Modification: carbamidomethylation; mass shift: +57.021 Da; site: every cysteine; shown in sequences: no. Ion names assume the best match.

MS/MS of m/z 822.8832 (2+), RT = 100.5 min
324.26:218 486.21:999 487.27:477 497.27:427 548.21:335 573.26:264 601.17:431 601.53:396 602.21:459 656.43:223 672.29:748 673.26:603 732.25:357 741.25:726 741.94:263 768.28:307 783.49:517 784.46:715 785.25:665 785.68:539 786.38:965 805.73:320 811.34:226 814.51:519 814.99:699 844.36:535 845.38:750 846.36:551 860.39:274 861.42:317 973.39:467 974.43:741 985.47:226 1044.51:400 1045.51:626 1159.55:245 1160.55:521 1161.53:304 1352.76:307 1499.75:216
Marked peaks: 486.21 y4, 573.26 b5, 601.17 y5, 672.29 b6, 732.25 y6, 860.39 y7, 973.39 y8, 1044.51 b9, 1159.55 b10
Proposed sequence: ADWEAVLQMDPQNK - fairly confident, 90%
PTMs: none
Formula: C71H109N19O24S
Error: -5.8 ppm
Explained intensity: 22%
Bonds covered: 6 of 13
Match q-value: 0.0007
From protein: Peptidylprolyl isomerase (AB1Y20_022753, A0AB34JIT5)
Species: Prymnesium parvum
Stretches of unproven order: A1-A5, P11-K14

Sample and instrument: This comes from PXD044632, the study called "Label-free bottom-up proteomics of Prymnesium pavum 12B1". Species of origin: Prymnesium parvum. Lyophilized cells lysed in urea/SDS buffer, sonicated, reduced (DTT), alkylated (IAA), trypsin digested; nanoLC C18 (150 mm) 183-min gradient, Orbitrap Fusion positive mode, data-dependent HCD with ion-trap MS2. Experimental condition: strain: 12B1; material: lyophilized cell pellet; extract: tryptic peptides (urea/SDS lysate). The protease here was trypsin. Measured on Orbitrap Fusion (CID). Fragment tolerance: 0.5 m/z.